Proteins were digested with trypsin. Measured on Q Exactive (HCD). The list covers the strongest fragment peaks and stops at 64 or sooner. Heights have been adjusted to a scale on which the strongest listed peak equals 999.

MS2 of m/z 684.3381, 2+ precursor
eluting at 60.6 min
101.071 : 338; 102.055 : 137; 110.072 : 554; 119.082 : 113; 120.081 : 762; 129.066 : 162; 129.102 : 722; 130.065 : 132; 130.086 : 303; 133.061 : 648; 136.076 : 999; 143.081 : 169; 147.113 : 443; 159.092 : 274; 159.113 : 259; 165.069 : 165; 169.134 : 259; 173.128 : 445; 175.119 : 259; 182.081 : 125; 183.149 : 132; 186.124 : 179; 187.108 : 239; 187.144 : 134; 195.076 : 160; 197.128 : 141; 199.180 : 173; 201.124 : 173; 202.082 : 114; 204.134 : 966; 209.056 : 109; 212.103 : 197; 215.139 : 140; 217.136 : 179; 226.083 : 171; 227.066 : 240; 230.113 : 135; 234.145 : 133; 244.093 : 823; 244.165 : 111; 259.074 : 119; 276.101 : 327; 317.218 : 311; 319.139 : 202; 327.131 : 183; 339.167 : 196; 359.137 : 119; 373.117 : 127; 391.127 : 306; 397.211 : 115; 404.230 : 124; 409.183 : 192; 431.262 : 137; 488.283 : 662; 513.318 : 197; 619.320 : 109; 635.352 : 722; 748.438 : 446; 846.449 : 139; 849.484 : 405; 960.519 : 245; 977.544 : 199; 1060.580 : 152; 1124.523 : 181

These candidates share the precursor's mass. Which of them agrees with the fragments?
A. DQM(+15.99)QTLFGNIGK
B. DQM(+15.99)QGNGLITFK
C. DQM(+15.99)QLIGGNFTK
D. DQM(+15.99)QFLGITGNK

Selected: A, DQM(+15.99)QTLFGNIGK. Totals of matched b and y ions: 11 for A, 5 for B, 5 for C and 5 for D.

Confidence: near certain
Fragment ions:
101.071 → imm Q
120.081 → imm F
129.102 → y(1)-H2O
130.086 → y(1)-NH3
147.113 → y(1)
186.124 → y(2)-H2O
187.108 → y(2)-NH3
187.144 → internal-TL-CO
197.128 → internal-TL-H2O
204.134 → y(2)
212.103 → internal-QT-H2O
215.139 → internal-TL
226.083 → b(2)-H2O
227.066 → b(2)-NH3
230.113 → internal-QT
244.093 → b(2)
276.101 → internal-QM(+15.99)
317.218 → y(3)
319.139 → internal-FGN
327.131 → b(3)-CH4SO
373.117 → b(3)-H2O
391.127 → b(3)
431.262 → y(4)
488.283 → y(5)
635.352 → y(6)
748.438 → y(7)
849.484 → y(8)
960.519 → y(9)-NH3
977.544 → y(9)
1060.580 → y(10)-CH4SO